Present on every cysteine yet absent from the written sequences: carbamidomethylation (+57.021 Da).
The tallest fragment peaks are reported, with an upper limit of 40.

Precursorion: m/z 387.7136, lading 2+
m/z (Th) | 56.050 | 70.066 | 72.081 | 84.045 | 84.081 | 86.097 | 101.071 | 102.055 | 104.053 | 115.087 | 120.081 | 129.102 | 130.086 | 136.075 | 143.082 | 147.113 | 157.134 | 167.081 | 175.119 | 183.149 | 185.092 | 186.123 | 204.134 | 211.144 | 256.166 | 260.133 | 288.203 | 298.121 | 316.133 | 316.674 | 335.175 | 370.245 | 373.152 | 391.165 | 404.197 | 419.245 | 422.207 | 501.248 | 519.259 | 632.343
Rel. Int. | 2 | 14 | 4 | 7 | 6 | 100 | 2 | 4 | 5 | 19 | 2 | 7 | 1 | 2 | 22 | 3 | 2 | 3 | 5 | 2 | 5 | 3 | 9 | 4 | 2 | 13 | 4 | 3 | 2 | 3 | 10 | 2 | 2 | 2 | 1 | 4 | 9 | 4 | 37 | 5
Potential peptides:
  AALPSMGK (99%)
Explained intensity: 88% | Bonds covered: 6 of 7
Peak assignments: 147.113 y(1); 204.134 y(2); 335.175 y(3); 422.207 y(4); 519.259 y(5); 260.133 y(5) 2+; 632.343 y(6); 316.674 y(6) 2+; 143.082 b(2); 256.166 b(3); 129.102 y(1)-H2O; 130.086 y(1)-NH3; 186.123 y(2)-H2O; 404.197 y(4)-H2O; 501.248 y(5)-H2O; 115.087 a(2); 167.081 int. PS-H2O; 183.149 int. LP-CO; 185.092 int. PS; 211.144 int. LP; 298.121 int. PSM-H2O; 316.133 int. PSM; 373.152 int. PSMG; 70.066 Imm-P; 84.081 Imm-K-NH3; 86.097 Imm-L/I; 104.053 Imm-M

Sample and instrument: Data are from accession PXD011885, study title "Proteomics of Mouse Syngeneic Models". Sample from Mus musculus. Digestion protease: trypsin. For these measurements the instrument was Q Exactive and fragmentation was done by HCD.